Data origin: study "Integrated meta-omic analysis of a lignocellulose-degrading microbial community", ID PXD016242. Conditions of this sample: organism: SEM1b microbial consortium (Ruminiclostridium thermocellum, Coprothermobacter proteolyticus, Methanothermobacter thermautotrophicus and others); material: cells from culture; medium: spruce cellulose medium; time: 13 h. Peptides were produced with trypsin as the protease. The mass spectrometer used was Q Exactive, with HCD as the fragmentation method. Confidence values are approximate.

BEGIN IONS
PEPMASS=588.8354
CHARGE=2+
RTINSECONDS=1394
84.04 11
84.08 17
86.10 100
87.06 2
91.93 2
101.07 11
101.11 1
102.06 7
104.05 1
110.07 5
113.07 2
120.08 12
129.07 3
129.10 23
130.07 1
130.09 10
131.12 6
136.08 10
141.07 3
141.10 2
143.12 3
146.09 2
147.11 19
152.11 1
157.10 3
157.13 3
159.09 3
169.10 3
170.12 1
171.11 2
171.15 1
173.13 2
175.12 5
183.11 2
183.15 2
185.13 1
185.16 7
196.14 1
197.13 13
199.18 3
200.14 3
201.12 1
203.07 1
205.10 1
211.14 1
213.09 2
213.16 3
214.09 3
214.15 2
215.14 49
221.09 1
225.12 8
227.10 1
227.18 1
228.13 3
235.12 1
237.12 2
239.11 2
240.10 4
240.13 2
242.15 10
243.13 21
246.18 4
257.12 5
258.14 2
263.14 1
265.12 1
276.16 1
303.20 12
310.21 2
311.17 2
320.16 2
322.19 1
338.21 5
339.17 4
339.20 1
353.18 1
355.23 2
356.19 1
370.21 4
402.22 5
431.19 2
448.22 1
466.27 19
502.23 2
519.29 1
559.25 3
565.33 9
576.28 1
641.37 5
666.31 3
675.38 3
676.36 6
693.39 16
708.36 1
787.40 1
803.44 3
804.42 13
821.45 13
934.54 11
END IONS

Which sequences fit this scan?
ELIQQVYGVK
Confidence: confident, 99%

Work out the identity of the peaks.
86.10 (imm. L/I); 215.14 (a2); 129.10 (y1-H2O); 243.13 (b2); 466.27 (y4); 147.11 (y1); 84.08 (imm. K-NH3); 693.39 (y6); 804.42 (y7-NH3); 821.45 (y7); 303.20 (y3); 101.07 (imm. Q); 84.04 (imm. E-H2O); 934.54 (y8); 136.08 (imm. Y); 130.09 (y1-NH3); 242.15 (int. IQ); 565.33 (y5); 225.12 (b2-H2O); 102.06 (a1); 676.36 (y6-NH3); 257.12 (int. QQ); 338.21 (b3-H2O); 246.18 (y2); 370.21 (int. IQQ); 200.14 (int. QV-CO); 199.18 (int. LI-CO); 228.13 (int. QV); 157.10 (int. GV); 355.23 (int. LIQ); 320.16 (int. VYG); 214.15 (int. IQ-CO); 356.19 (int. QQV); 101.11 (imm. K); 221.09 (int. YG); 227.18 (int. LI); 263.14 (int. VY); 448.22 (int. QVYG)

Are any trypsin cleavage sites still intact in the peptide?
No, none.